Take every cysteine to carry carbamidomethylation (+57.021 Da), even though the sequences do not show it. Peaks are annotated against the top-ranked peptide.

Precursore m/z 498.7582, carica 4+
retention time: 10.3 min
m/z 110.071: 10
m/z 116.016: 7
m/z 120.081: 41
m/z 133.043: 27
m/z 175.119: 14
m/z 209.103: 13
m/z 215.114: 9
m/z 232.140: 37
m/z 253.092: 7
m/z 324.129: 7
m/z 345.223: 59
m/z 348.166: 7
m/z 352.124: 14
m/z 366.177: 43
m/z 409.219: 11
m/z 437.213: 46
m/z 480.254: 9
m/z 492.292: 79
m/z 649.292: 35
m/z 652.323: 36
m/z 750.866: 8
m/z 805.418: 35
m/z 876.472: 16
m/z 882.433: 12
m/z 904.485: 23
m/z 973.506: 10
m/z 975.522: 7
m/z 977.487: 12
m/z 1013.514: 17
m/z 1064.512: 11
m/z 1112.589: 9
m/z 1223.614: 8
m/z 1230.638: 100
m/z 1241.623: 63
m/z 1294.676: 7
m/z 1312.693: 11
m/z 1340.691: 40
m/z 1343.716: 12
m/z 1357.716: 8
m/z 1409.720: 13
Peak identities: y1 at 175.12, y2 at 232.14, y3 at 345.22, y4 at 492.29, y5 at 652.32, y8 at 977.49, y10 at 1230.64, y11 at 1343.72, b3 at 366.18, b4 at 437.21, b6 at 649.29, b10 at 1112.59, b11 at 1241.62, b12 at 1340.69, b13(2+) at 750.87, y2-NH3 at 215.11, b3-H2O at 348.17, b11-H2O at 1223.61, a4 at 409.22, a12 at 1312.69, int HA at 209.10, int DH at 253.09, int DHA at 324.13, int PRPE at 480.25, immonium H at 110.07, immonium F at 120.08, immonium C(cam) at 133.04
Candidate: IDHAPDLPRPEVCFIGR
Chance of being right: 0.99
Modifications: only the fixed ones
Formula: C88H138N26O25S
Monoisotopic mass: 1991.0047 Da
Precursor mass error: -0.5 ppm
Neutral mass: 1991.004 Da
Stretches of unproven order: I1-H3, P5-D6, P8-R9

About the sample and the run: Proteins were cut into peptides with trypsin. Acquisition was done on Orbitrap Fusion Lumos.